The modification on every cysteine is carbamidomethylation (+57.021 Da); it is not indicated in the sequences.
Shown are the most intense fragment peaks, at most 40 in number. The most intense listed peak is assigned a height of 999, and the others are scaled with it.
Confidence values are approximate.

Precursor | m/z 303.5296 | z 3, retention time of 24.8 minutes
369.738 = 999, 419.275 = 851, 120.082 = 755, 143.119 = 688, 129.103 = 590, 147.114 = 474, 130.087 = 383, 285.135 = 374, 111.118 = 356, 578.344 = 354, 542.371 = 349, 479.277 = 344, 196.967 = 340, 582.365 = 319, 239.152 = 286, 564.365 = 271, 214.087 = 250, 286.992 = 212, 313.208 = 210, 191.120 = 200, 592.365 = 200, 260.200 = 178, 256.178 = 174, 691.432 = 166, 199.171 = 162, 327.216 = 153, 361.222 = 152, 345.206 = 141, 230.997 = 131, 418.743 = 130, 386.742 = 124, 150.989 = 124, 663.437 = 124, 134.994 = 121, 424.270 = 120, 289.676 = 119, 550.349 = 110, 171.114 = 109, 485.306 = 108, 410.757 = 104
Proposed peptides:
- AVRPPQIK (99%)
Mods: none | Molecular formula: C41H73N13O10 | Theoretical neutral mass: 907.5603 Da | Precursor error: +7.3 ppm | Intensity explained: 51% | Cleavages seen: 6 of 7 | Measured neutral mass: 907.567 Da
Peak annotations: y6++ 369.738, y7++ 419.275, a2+ 143.119, y1-H2O+ 129.103, y1+ 147.114, y1-NH3+ 130.087, int(RPPQ) 479.277, y5+ 582.365, y2+ 260.200, int(VR) 256.178, b3+ 327.216, y6-NH3++ 361.222, b4+ 424.270, b2+ 171.114, y4+ 485.306, y7-NH3++ 410.757

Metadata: Taxon: Homo sapiens. Peptides were fragmented with HCD.